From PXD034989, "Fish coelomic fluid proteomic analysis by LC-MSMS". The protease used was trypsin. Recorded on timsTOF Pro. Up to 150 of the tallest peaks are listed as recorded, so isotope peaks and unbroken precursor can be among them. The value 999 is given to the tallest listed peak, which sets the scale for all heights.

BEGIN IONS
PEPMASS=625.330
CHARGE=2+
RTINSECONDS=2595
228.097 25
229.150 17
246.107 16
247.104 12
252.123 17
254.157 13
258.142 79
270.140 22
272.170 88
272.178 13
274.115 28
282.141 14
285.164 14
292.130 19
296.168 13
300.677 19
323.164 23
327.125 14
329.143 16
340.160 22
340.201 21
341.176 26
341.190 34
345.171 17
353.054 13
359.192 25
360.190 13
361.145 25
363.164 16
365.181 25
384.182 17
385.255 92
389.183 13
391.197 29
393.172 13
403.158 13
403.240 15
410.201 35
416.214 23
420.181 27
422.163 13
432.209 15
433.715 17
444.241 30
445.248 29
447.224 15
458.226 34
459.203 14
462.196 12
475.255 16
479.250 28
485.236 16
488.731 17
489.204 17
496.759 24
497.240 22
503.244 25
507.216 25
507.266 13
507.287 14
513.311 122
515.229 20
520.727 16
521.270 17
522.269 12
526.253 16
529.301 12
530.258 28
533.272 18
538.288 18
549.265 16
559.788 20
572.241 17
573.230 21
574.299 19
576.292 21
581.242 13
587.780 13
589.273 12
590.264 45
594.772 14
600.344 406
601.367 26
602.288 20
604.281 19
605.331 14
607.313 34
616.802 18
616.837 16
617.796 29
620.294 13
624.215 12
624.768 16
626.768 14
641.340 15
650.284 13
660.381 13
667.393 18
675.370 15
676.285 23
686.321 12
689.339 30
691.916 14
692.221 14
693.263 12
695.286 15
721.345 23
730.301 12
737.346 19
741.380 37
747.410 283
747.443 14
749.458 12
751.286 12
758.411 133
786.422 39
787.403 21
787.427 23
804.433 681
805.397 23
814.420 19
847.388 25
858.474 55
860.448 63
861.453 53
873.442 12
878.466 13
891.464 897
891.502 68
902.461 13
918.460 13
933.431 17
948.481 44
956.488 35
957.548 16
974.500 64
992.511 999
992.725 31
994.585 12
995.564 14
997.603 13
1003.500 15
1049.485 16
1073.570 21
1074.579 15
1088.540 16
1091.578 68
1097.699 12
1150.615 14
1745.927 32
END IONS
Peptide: TGVTSGFSQIPR
ID confidence: confident
Modifications: none | Share of listed intensity explained: 62% | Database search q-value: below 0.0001 | Order not fixed by the main ion series: T1-G2, P11-R12
Fragment matches: 228.10 (internal TSG-H2O); 246.11 (internal TSG); 258.14 (b3); 272.17 (y2); 274.12 (internal SGF-H2O); 292.13 (internal SGF); 341.18 (b4-H2O); 359.19 (b4); 363.16 (internal FSQ); 385.26 (y3); 485.24 (b6-H2O); 496.76 (y9++); 503.24 (b6); 513.31 (y4); 600.34 (y5); 737.35 (b8); 747.41 (y6); 786.42 (y7-H2O); 787.40 (y7-NH3); 787.43 (y7-H2O isotope); 804.43 (y7); 847.39 (b9-H2O); 891.46 (y8); 974.50 (y9-H2O); 992.51 (y9); 1073.57 (y10-H2O); 1074.58 (y10-H2O isotope); 1091.58 (y10)